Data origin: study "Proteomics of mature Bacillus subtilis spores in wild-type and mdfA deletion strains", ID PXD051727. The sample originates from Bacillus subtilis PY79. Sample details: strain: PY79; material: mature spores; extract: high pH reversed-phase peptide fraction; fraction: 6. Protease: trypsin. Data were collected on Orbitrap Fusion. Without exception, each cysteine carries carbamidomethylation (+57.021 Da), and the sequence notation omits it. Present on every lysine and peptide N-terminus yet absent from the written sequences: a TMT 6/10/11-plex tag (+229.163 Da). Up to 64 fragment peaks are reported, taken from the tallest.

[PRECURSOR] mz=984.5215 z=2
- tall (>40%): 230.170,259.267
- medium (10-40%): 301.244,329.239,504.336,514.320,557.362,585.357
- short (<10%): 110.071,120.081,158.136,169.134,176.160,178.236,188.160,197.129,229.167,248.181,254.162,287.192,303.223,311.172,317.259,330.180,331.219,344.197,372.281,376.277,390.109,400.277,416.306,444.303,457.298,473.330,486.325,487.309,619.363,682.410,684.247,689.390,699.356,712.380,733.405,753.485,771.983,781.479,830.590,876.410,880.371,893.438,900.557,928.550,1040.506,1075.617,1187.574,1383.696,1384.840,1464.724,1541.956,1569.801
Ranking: {"VAGGAPVFFCNDQK": 0.99}
Mods: only the fixed ones
Precursor mass error: -2.9 ppm
Bond coverage: 13 of 13
Protein: Uncharacterized protein YpzH (ypzH, C0H445)
Protein positions: 20-33
Protein's organism: Bacillus subtilis
Precursor neutral mass: 1967.028 Da
Residues whose order the peaks leave open: none
Peaks accounted for:
120.081	F immonium
230.170	whole tag
301.244	a1
329.239	b1
344.197	int PVF
372.281	a2
376.277	y1
390.109	int CND
400.277	b2
457.298	b3
486.325	y2-H2O
487.309	y2-NH3
504.336	y2
514.320	b4
557.362	a5
585.357	b5
619.363	y3
682.410	b6
733.405	y4
753.485	a7
781.479	b7
876.410	y5-NH3
893.438	y5
900.557	a8
928.550	b8
1040.506	y6
1075.617	b9
1187.574	y7
1383.696	y9
1464.724	b12